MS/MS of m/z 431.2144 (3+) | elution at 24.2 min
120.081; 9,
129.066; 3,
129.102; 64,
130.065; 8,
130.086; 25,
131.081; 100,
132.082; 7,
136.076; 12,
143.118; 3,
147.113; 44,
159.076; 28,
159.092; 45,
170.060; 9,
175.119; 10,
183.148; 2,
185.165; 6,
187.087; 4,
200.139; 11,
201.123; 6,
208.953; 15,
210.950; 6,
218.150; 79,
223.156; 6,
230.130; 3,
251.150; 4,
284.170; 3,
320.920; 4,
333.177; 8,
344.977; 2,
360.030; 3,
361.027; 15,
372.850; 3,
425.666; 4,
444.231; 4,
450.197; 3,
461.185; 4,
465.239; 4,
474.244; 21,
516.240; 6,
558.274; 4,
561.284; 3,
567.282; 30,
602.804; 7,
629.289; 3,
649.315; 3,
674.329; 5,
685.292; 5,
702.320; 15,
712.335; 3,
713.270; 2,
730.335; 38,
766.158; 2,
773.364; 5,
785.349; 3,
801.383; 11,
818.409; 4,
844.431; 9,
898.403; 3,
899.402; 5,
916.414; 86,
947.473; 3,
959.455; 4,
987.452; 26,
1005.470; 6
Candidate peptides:
1) SAWTREEVDAK (0.99)
PTMs: none
Elemental formula: C55H86N16O20
Monoisotopic mass: 1290.6204 Da
Backbone bonds with an ion: 7 of 10
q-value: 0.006
Neutral mass: 1290.621 Da
Order not shown by the fragments: T4-E6, E7-V8
Fragment annotation:
- y1-18, 129.102
- y1-17, 130.086
- a2, 131.081
- y1, 147.113
- b2, 159.076
- Imm-W, 159.092
- y2-18, 200.139
- y2-17, 201.123
- y2, 218.150
- y3, 333.177
- y8-18^2+, 465.239
- y8^2+, 474.244
- internal TREE, 516.240
- y9-18^2+, 558.274
- y5, 561.284
- y9^2+, 567.282
- y10^2+, 602.804
- y8, 947.473
- b8, 959.455

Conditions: Enzyme: trypsin. Instrument used: Orbitrap Fusion Lumos.